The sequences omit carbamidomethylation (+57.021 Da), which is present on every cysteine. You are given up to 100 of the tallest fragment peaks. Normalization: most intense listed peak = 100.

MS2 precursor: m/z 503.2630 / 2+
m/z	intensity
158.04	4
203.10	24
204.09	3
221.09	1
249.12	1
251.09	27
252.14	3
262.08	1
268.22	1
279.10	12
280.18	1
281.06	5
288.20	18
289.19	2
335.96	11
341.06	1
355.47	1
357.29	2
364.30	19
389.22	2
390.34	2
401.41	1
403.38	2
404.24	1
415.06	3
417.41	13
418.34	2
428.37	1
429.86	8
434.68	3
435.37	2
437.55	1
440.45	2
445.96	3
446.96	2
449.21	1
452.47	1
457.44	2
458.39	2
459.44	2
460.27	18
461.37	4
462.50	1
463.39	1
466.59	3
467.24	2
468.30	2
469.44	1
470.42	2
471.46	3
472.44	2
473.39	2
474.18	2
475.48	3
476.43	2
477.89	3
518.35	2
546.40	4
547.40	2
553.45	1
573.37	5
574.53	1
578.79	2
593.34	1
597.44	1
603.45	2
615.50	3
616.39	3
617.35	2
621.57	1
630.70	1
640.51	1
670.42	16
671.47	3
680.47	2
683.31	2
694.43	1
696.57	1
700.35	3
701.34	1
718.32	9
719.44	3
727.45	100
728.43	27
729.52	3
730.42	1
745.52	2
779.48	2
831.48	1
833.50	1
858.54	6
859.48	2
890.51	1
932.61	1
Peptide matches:
  FMGPIGDLR [99%]
Mods: none; Molecular formula: C45H72N12O12S; Calculated monoisotopic mass: 1004.5113 Da; Precursor error: +0.1 ppm; Explained intensity: 66%; Backbone bonds with an ion: 7 of 8; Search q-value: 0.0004; Protein: Leucine--tRNA ligase (leuS, Q5ZZP0); Protein positions: 557-565; Organism: Mesomycoplasma hyopneumoniae
Ions assigned: 288.20 -> y2 +LR; 403.38 -> y3 +D; 460.27 -> y4 +G; 573.37 -> y5 +I; 670.42 -> y6 +P; 335.96 -> y6^2+; 727.45 -> y7 +G; 364.30 -> y7^2+; 858.54 -> y8 +M; 429.86 -> y8^2+; 279.10 -> b2 +FM; 546.40 -> b5 +GPI; 718.32 -> b7 +GD; 158.04 -> y1-17; 700.35 -> b7-18; 251.09 -> a2; 461.37 -> y4 isotope; 547.40 -> b5 isotope; 574.53 -> y5 isotope; 671.47 -> y6 isotope; 701.34 -> b7-18 isotope; 719.44 -> b7 isotope; 728.43 -> y7 isotope; 859.48 -> y8 isotope

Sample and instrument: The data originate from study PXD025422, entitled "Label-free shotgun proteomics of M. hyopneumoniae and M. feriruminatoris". Species listed for the study: Mesomycoplasma hyopneumoniae 232 and Mycoplasma feriruminatoris. The peptides come from proteins digested with trypsin. Instrument: LTQ Orbitrap Velos; fragmentation: CID. Expect fragment mass errors of up to 0.5 m/z.